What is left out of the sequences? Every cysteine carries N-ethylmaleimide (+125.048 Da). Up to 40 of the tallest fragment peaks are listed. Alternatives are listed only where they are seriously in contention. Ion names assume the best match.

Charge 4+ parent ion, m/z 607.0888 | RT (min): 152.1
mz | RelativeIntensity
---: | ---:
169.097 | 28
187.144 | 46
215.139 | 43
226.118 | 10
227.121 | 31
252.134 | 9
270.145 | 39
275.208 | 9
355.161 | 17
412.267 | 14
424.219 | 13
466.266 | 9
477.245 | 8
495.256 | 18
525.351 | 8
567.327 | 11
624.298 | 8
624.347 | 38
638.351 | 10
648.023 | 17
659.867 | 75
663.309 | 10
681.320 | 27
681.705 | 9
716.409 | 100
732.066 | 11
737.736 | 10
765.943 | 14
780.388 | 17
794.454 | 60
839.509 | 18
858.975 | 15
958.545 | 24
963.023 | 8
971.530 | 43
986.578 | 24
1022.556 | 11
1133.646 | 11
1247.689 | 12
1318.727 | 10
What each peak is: 716.409 -> y12^2, 659.867 -> y11^2, 794.454 -> y14^2, 187.144 -> a2, 971.530 -> y18^2, 215.139 -> b2, 270.145 -> TPA internal, 624.347 -> y10^2, 169.097 -> PA internal, 986.578 -> y8, 495.256 -> PATPGA internal, 839.509 -> y7, 648.023 -> y18^3, 355.161 -> PGAE internal, 858.975 -> y15^2, 765.943 -> y13^2, 412.267 -> y3, 424.219 -> PATPG internal, 1247.689 -> y10, 1133.646 -> y9, 567.327 -> y9^2, 638.351 -> b7, 1318.727 -> y11, 737.736 -> y21^3, 226.118 -> PGA internal, 681.705 -> y19^3, 252.134 -> TPA-H2O internal, 275.208 -> y2, 466.266 -> b5-H2O, 963.023 -> y18-NH3^2, 525.351 -> y4
Top hit: LTPATPGAEGVLANFFNSLLHKK
Match probability: 99%
Mods: none; Calculated monoisotopic mass: 2424.3165 Da; Error: +3.9 ppm; Intensity explained: 84%; Bond coverage: 16 of 22; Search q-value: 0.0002; From protein: Dynein light intermediate chain (Dlic, Q9VZ20); Position in protein: 409-431; Organism: Drosophila melanogaster

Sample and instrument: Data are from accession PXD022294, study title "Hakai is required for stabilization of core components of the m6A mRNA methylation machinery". The sample analysed here came from Drosophila melanogaster. Conditions of this sample: strain: S2R+; material: cells; silac mix: Hakai knockdown (heavy) vs lacZ control knockdown (light), forward. The peptides come from proteins digested with trypsin. Tandem mass spectra were obtained on Q Exactive Plus by means of HCD fragmentation.